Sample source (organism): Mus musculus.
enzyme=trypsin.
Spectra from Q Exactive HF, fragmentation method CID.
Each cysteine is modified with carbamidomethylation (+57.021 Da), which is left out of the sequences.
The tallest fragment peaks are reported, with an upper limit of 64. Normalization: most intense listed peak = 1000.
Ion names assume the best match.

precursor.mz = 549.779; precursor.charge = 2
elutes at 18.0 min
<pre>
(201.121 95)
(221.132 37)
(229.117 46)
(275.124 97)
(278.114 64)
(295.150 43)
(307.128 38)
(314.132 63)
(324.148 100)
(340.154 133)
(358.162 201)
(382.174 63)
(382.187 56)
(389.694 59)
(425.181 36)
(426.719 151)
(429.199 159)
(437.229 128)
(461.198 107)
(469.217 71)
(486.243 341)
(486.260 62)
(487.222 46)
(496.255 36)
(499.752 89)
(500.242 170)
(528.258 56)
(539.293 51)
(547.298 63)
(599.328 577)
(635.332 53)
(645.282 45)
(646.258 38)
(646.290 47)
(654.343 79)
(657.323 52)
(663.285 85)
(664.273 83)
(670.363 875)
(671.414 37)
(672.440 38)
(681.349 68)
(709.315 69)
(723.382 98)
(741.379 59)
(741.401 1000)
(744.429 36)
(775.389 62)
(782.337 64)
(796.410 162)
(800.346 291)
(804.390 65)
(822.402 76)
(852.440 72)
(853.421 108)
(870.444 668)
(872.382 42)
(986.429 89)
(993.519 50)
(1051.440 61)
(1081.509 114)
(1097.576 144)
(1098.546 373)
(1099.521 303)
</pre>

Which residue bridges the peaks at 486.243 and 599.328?
The residue matching the gap of 113.085 is leucine or isoleucine (L/I), residue mass 113.084.

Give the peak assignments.
486.243: y4; 599.328: y5 +L; 670.363: y6 +A; 741.401: y7 +A; 870.444: y8 +E; 229.117: b2 +DL; 358.162: b3 +E; 429.199: b4 +A; 295.150: y2-NH3; 382.187: y3-NH3; 469.217: y4-NH3; 852.440: y8-H2O; 853.421: y8-NH3; 426.719: y8-H2O++; 340.154: b3-H2O; 201.121: a2

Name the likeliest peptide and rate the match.
DLEAALSSHR, 0.99